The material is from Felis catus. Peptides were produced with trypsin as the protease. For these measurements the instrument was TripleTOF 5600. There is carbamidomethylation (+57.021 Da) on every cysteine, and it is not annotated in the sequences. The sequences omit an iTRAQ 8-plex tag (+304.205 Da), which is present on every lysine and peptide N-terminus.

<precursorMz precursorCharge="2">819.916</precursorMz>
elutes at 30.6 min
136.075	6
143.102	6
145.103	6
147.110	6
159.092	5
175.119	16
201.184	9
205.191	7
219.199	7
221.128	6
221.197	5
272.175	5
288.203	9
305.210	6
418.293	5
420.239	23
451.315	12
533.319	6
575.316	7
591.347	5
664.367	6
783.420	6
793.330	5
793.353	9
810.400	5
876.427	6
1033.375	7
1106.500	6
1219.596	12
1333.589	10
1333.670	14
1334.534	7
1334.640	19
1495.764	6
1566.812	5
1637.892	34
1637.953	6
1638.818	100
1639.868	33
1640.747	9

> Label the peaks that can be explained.
y1+ +R 175.119
y2+ +L 288.203
y5+ +ASE 575.316
y10+ 1106.500
y11+ +L 1219.596
b1+ +D 420.239
b2+ +L 533.319
b3+ +M 664.367
whole tag 305.210

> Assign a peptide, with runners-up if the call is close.
DLMVGDEASELR
Estimated probability: 0.99

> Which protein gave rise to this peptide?
Actin-related protein 2 (CORO2B, A0ABI7XA77), residues 109 to 120.